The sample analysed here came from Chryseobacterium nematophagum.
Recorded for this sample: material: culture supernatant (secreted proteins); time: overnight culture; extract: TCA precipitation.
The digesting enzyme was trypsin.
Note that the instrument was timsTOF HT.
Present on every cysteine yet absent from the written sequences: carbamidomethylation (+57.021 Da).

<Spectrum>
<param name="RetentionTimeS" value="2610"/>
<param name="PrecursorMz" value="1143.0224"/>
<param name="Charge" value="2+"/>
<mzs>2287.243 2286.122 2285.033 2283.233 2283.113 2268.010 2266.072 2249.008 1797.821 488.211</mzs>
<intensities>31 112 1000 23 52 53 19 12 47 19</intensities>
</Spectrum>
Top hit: SSQNAPGTFDAMHDAYINFAK [60%]
Peak annotations: 488.211 (b5), 1797.821 (y16), 2285.033 (p)